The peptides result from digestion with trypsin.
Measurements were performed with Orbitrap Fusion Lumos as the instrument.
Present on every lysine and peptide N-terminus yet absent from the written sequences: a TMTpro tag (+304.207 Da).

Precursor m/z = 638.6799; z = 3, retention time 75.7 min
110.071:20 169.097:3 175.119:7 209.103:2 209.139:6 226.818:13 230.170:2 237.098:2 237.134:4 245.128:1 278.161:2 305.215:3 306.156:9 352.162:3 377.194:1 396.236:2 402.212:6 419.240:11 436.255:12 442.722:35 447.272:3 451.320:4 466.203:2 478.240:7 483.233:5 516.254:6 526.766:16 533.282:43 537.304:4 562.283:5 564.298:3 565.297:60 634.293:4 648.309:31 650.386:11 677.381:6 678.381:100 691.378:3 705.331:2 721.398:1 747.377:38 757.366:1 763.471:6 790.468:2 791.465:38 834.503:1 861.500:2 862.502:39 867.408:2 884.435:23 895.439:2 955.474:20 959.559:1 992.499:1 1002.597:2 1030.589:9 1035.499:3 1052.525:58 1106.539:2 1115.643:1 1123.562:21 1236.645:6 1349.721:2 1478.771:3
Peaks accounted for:
175.119 → y1
419.240 → y3
533.282 → y4
648.309 → y5
747.377 → y6
884.435 → y7
442.722 → y7 2+
955.474 → y8
478.240 → y8 2+
1052.525 → y9
526.766 → y9 2+
1123.562 → y10
562.283 → y10 2+
1236.645 → y11
1349.721 → y12
1478.771 → y13
436.255 → b1
565.297 → b2
678.381 → b3
791.465 → b4
862.502 → b5
959.559 → b6
1030.589 → b7
691.378 → b10 2+
402.212 → y3-NH3
516.254 → y4-NH3
867.408 → y7-NH3
1035.499 → y9-NH3
1106.539 → y10-NH3
537.304 → a2
650.386 → a3
763.471 → a4
834.503 → a5
1002.597 → a7
169.097 → internal-AP
209.103 → internal-AH
209.139 → internal-HV-CO
237.134 → internal-HV
245.128 → internal-PF
306.156 → internal-PAH
352.162 → internal-HVD
377.194 → internal-APAH
466.203 → internal-HVDN
634.293 → internal-PAHVDN
110.071 → imm(H)
305.215 → whole tag
Hits:
#1 MELIAPAHVDNPFR (confidence 99%)
Modified residues: only the fixed ones
Molecular formula: C80[13C]7H137N21[15N]2O23S
Calculated mass: 1913.0154 Da
Precursor mass error: +1.3 ppm
Cleavages seen: 12 of 13
Observed mass: 1913.018 Da
Residues the ladder does not order: P12-F13